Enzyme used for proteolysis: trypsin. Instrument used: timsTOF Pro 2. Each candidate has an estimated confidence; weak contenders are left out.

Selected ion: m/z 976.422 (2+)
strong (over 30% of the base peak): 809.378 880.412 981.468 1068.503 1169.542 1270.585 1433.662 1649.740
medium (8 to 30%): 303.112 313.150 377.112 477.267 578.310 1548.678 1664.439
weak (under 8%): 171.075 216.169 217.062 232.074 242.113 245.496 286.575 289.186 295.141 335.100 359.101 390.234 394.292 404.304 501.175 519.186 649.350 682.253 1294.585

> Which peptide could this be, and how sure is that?
AAC[Carbamidomethyl]TDYTTSTAC[Carbamidomethyl]ATSTAAK
Conf.: almost certain, 99%

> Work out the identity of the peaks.
1270.585 y13, 1169.542 y12, 1068.503 y11, 1433.662 y14, 981.468 y10, 1649.740 y16, 809.378 y8, 880.412 y9, 303.112 b3, 1548.678 y15, 377.112 int. C[Carbamidomethyl]TD, 578.310 y6, 477.267 y5, 519.186 b5, 649.350 y7, 232.074 int. AC[Carbamidomethyl], 289.186 y3, 501.175 b5-H2O, 390.234 y4, 682.253 b6, 359.101 int. C[Carbamidomethyl]TD-H2O

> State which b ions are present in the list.
b3, b5 and b6.

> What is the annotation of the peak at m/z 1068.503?
m/z 1068.503 represents y11, namely the last 11 residues (STACATSTAAK), charge 1+.

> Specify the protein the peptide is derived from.
51A surface protein (Q94710), residues 1192 to 1210.